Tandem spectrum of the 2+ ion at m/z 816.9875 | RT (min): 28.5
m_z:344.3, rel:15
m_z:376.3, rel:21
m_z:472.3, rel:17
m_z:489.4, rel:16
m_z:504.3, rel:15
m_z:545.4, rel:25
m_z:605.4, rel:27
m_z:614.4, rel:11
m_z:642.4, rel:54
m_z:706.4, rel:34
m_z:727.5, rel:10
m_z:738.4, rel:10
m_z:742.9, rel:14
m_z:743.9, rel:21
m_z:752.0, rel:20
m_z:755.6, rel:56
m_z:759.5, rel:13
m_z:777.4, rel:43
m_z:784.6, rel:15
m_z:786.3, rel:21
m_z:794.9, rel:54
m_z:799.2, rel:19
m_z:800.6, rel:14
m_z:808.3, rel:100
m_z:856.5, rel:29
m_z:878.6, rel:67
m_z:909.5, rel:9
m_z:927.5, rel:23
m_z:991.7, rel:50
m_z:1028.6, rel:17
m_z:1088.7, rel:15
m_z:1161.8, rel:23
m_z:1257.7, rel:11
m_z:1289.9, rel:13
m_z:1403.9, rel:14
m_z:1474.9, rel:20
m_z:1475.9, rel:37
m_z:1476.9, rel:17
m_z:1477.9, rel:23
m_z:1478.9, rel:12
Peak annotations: y1 (376.3), y2 (504.3), y3 (605.4), y4 (706.4), y5 (777.4), y6 (878.6), y7 (991.7), y8 (1161.8), y9 (1289.9), b1 (344.3), b2 (472.3), b3 (642.4), b4 (755.6), b5 (856.5), b6 (927.5), b7 (1028.6), b9 (1257.7), y5-H2O (759.5), b4-NH3 (738.4), b6-H2O (909.5), a3 (614.4), a4 (727.5), parent-H2O^2 (808.3)
Proposed peptides:
1. (+229.16)-NQK(+42.01)LTATTQK(+229.16) - 0.99
Mods: a TMT 6/10/11-plex tag on the N-terminus, acetylation on K3 and a TMT 6/10/11-plex tag on K10
Formula: C65[13C]8H127N17[15N]2O22
Mass error: -0.5 ppm
Explained intensity: 65%
Bonds covered: 9 of 9
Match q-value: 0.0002
Source protein: Nucleoprotein TPR (TPR, P12270)
Observed mass: 1631.960 Da
Order not shown by the fragments: none

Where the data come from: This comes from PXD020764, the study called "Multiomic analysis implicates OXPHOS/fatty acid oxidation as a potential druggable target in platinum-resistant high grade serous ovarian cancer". Sample: Homo sapiens. Paired high grade serous ovarian cancer cell lines taken from three patients before and after acquiring platinum resistance were treated with carboplatin (8 and 24 hours) or vehicle, in biological triplicate, and profiled by multiomics to find pathways linked to resistance. These runs are the acetylome of the cell lines, multiplexed as six TMT-10plex groups, each with a pooled bridge channel. Sample details: material: cells; health: high grade serous ovarian cancer; extract: acetyl-lysine peptide enrichment (acetylome); multiplexed conditions: cell line pairs (platinum-sensitive and resistant), carboplatin 8 h, 24 h or vehicle, plus bridge channel. Proteins were subjected to digestion with trypsin. The mass spectrometer used was Orbitrap Fusion, with CID as the fragmentation method. Fragments were measured at unit resolution, so match them within 0.5 m/z.